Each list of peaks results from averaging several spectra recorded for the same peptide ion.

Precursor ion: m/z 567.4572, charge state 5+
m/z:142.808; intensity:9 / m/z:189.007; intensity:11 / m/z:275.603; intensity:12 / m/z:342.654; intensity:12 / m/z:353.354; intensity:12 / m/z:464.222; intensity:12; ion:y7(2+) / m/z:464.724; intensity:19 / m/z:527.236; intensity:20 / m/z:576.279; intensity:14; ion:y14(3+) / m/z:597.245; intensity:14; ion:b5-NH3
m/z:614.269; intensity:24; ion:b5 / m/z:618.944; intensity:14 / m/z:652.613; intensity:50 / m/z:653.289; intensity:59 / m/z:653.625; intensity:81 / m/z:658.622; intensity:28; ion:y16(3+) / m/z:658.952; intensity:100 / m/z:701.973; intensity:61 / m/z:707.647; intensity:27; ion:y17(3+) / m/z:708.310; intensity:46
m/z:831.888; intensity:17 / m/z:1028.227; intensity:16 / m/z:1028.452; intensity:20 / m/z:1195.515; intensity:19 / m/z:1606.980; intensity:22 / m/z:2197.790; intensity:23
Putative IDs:
1) WQQGNVFSC(+57.02)SVM(+15.99)H(+15.99)EALHNHYTQK: 35%
2) WQQGNVFSC(+57.02)SVM(+15.99)HEALH(+15.99)NHYTQK: 5%
3) WQQGNVFSC(+57.02)SVM(+15.99)HEALHNH(+15.99)YTQK: 5%
Same sequence; the site is what is uncertain.

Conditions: Fragmentation | HCD.